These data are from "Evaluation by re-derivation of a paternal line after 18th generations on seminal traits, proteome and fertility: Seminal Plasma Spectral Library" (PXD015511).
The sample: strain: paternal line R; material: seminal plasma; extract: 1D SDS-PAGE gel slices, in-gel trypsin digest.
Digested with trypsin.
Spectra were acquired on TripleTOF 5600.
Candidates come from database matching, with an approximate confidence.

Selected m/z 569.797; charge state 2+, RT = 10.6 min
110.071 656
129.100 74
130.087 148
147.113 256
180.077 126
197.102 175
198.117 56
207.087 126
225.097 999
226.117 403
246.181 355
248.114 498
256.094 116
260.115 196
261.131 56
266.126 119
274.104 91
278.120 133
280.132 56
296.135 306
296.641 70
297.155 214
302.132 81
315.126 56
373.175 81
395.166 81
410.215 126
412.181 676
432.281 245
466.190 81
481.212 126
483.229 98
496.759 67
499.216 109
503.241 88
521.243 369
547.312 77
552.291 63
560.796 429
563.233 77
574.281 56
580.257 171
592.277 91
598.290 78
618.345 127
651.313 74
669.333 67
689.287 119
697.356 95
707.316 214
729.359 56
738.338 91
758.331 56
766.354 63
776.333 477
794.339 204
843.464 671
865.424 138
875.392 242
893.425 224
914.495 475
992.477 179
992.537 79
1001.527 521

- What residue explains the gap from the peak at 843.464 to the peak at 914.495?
  The residue matching the gap of 71.031 is alanine (A), residue mass 71.037.

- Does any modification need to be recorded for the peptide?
  Nope.

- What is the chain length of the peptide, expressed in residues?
  Number of residues: 11.

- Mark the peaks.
  147.113 (y1) | 246.181 (y2) | 432.281 (y4) | 547.312 (y5) | 618.345 (y6) | 843.464 (y8) | 914.495 (y9) | 1001.527 (y10) | 225.097 (b2) | 296.135 (b3) | 521.243 (b5) | 261.131 (b5²⁺) | 592.277 (b6) | 296.641 (b6²⁺) | 707.316 (b7) | 794.339 (b8) | 893.425 (b9) | 992.477 (b10) | 130.087 (y1-NH3) | 207.087 (b2-H2O) | 278.120 (b3-H2O) | 503.241 (b5-H2O) | 574.281 (b6-H2O) | 689.287 (b7-H2O) | 776.333 (b8-H2O) | 875.392 (b9-H2O) | 197.102 (a2) | 560.796 (precursor-H2O²⁺) | 226.117 (int. PQ) | 256.094 (int. ADS-H2O) | 274.104 (int. ADS) | 297.155 (int. APQ) | 302.132 (int. DSV) | 412.181 (int. PQAD) | 499.216 (int. PQADS) | 110.071 (Imm-H)

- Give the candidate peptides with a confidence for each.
  HSAPQADSVVK
Certainty: firm, 99%

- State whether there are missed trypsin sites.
  No site was missed.